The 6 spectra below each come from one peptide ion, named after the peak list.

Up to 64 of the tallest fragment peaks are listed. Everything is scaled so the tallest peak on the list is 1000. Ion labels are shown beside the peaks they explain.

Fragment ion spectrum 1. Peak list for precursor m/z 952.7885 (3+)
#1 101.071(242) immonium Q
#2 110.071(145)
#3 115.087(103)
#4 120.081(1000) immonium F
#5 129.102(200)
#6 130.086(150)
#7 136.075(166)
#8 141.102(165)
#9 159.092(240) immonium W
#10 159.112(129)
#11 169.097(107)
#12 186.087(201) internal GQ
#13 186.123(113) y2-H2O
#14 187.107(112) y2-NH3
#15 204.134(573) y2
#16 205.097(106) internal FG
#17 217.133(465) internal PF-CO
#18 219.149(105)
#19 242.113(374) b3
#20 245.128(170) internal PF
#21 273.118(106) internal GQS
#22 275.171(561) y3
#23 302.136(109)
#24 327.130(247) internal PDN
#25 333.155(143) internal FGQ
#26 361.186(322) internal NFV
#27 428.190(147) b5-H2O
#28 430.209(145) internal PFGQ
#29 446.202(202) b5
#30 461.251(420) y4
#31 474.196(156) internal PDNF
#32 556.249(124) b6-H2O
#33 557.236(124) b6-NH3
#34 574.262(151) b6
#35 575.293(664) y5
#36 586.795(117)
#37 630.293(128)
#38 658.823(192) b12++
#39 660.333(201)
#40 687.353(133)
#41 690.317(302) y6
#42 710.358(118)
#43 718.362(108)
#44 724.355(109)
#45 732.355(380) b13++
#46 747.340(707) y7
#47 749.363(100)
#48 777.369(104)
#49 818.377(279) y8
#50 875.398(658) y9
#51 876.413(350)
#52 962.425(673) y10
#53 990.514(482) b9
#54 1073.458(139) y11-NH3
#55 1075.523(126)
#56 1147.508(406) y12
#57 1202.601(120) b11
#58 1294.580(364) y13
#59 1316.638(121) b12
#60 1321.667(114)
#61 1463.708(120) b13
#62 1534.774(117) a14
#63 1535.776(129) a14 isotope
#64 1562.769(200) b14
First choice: SGPFGQIFRPDNFVFGQSGAGN(deam)NWAKG
How sure: 90%
Competing matches: SGPFGQIFRPDNFVFGQSGAGNN(deam)WAKG [5%]

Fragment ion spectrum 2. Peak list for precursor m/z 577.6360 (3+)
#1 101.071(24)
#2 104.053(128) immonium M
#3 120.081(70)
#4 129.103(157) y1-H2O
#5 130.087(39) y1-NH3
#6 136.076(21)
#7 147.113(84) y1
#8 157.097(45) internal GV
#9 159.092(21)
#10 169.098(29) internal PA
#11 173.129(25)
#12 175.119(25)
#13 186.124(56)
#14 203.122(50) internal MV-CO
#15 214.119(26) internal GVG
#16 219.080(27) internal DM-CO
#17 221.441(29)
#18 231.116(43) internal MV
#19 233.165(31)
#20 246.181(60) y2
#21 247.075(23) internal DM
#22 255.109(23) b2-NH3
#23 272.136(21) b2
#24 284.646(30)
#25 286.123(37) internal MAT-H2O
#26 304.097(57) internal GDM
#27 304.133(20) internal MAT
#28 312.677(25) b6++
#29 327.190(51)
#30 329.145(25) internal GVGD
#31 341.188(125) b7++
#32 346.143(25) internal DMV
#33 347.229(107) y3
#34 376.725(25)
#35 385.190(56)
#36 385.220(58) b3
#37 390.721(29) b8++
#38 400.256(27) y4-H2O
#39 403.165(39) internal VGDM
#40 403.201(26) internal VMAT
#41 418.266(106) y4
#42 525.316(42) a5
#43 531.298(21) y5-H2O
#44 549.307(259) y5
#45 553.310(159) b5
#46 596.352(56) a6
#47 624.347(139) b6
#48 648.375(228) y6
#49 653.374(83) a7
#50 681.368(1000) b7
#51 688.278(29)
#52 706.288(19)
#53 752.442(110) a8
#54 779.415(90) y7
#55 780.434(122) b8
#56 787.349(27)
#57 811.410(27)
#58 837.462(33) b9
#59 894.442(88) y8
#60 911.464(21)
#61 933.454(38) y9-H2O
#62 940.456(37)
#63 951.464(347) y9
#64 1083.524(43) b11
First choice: N(deam)RLPAAGVGDMVMATVK
How sure: 99%

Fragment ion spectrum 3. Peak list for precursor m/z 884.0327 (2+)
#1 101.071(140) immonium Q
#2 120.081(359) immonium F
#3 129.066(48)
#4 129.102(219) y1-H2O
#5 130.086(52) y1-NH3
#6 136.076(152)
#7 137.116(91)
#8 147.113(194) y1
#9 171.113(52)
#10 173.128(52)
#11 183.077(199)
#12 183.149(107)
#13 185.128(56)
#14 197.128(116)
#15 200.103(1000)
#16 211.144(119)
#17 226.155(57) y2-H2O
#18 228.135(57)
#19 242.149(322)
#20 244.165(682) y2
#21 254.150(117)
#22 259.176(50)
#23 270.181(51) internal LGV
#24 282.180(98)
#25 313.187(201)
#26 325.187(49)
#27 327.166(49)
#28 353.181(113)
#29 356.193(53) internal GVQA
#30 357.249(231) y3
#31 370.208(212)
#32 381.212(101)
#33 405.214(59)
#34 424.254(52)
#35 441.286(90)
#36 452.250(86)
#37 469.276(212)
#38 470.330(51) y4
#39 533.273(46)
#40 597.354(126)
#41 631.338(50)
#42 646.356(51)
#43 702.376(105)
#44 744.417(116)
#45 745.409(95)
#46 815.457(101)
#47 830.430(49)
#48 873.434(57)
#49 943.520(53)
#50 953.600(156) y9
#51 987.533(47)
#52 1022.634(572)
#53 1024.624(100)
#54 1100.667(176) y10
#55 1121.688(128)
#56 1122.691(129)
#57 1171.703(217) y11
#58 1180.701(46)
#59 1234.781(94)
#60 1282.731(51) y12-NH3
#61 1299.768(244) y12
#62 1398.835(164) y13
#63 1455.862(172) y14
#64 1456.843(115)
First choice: (ac)-RLGVQAFADALLIIPK
How sure: 99%

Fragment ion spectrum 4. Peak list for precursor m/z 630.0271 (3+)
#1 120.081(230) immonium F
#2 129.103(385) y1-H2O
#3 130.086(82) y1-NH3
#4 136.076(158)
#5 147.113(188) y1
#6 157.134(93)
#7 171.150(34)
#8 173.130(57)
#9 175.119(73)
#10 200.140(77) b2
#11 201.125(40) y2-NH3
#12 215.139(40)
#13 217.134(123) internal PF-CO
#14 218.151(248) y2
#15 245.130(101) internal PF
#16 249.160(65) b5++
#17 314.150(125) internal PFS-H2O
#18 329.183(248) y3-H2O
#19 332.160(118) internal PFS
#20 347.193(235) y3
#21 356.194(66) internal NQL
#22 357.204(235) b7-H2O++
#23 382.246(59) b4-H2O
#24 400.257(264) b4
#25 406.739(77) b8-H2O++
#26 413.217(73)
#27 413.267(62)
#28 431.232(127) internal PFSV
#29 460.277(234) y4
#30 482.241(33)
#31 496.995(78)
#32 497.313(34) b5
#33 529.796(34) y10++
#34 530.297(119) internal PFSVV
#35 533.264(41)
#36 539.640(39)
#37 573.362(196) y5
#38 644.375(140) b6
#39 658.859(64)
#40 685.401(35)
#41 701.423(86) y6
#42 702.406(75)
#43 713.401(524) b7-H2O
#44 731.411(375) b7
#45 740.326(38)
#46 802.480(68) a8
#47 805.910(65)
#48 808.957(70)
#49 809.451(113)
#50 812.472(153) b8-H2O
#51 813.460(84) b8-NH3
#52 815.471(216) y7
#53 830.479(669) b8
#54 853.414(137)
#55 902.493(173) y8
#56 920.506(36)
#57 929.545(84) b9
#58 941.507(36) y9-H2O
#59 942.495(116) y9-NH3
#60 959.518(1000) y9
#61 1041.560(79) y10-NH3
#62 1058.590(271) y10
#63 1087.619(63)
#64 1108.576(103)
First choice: KASIPFSVVGSNQLIEAK
How sure: 99%

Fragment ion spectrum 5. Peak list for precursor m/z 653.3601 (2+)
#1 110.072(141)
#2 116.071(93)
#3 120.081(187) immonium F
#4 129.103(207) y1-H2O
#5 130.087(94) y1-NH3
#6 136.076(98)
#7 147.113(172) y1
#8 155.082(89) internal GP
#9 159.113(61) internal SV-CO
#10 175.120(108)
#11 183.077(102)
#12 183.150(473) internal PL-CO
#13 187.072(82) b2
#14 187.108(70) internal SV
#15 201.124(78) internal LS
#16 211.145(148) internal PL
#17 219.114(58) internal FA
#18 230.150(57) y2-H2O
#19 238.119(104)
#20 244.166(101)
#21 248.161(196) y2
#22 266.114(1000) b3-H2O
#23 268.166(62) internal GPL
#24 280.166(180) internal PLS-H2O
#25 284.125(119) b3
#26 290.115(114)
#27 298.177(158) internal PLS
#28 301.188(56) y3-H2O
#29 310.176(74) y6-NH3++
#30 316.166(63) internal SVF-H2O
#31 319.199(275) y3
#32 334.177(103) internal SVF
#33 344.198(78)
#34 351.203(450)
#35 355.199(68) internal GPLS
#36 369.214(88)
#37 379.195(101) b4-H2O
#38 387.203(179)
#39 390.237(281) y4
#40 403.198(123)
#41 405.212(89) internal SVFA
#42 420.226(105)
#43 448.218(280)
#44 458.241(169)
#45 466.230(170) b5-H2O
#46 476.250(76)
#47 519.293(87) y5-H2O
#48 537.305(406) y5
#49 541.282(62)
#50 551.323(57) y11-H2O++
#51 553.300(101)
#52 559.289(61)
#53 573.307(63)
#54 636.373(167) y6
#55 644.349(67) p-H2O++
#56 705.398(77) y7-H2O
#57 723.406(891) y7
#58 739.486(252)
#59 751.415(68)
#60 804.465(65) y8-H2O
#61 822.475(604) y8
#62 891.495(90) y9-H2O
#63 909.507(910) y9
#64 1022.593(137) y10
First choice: EGPLSVSVFAATK
How sure: 99%

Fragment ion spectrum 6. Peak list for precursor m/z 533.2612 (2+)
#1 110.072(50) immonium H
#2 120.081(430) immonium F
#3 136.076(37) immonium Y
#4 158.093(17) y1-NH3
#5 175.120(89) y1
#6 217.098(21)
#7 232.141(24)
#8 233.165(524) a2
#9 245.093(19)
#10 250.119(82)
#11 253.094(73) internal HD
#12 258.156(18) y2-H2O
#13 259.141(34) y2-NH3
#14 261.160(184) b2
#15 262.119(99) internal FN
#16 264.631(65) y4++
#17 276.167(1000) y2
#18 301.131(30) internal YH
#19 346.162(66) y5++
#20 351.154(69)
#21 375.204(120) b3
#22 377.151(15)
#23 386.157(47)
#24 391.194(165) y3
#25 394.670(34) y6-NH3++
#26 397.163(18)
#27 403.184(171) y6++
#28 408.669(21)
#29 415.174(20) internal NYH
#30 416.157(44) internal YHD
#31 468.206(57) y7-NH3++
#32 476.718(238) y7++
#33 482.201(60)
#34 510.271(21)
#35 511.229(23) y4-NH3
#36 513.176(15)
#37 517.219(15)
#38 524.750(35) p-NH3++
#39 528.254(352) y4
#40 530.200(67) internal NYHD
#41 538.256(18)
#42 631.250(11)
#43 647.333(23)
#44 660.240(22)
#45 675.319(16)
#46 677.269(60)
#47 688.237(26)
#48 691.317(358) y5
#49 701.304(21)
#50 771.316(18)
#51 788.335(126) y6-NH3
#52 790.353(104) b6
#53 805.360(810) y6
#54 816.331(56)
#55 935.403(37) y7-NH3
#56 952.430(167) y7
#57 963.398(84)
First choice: LFNYHDTR
How sure: 99%

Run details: The sample was obtained from Homo sapiens. Spectra were acquired by HCD fragmentation.